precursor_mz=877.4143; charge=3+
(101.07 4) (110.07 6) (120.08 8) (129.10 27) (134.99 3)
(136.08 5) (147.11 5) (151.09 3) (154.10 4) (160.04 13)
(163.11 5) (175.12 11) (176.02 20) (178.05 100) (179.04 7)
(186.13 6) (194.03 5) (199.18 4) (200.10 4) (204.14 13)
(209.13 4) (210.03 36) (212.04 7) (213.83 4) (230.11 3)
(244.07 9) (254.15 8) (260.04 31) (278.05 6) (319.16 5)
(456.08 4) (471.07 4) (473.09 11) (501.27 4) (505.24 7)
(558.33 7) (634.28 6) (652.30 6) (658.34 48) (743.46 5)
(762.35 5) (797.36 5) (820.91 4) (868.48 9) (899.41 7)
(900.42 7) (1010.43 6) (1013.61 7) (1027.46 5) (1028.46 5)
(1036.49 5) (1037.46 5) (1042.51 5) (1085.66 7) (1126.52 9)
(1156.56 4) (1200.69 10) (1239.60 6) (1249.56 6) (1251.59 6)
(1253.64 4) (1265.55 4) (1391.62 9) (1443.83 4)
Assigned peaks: none made
Best hit: no confident match
Measured neutral mass: 2629.221 Da

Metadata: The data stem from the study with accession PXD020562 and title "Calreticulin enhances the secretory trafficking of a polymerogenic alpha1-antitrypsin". The biological source of the sample is Homo sapiens. Conditions of this sample: strain: Huh7.5; material: hepatoma cells; treatment: transfected with eYFP-ATZ; extract: GFP-Trap pull-down of eYFP-ATZ. The peptides result from digestion with trypsin. Which fragmentation method? HCD.